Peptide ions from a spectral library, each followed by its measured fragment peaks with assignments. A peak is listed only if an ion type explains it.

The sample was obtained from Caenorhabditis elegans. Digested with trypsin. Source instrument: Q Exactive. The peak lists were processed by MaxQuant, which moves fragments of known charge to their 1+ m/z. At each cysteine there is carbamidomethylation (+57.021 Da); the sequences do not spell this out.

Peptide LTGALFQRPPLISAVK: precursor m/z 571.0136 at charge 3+
147.113/270(y1) 159.076/63(internal TG) 187.144/346(a2) 197.128/51(b2-18)
215.139/131(b2) 230.113/57(internal TGA) 242.150/48(internal GAL) 246.181/71(y2)
254.151/67(b3-18) 317.216/30(y3) 404.250/126(y4) 554.848/48(y10^2+)
684.926/71(y12^2+) 685.421/74(y12^2+ isotope) 824.529/61(y8) 1255.751/211(y11)
1351.796/30(y12-17) 1496.888/999(y14) 1597.942/656(y15)
Estimated confidence: 0.99

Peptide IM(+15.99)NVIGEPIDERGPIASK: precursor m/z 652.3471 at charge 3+
147.112/43(y1) 159.077/40(internal AS) 186.124/170(internal NV-28) 197.128/103(b2-64)
214.118/120(internal NV) 234.144/67(y2) 261.126/387(b2) 262.084/43(internal M(+15.99)N)
284.123/97(internal GEP) 305.180/82(y3) 361.154/79(internal M(+15.99)NV) 369.213/76(internal PIAS)
375.169/129(b3) 429.248/45(y8^2+) 446.240/219(a4) 474.238/122(b4)
847.958/99(y16^2+) 857.494/94(y8) 972.508/101(y9) 1182.643/959(y11)
1368.705/410(y13) 1481.794/999(y14)
Estimated confidence: 0.99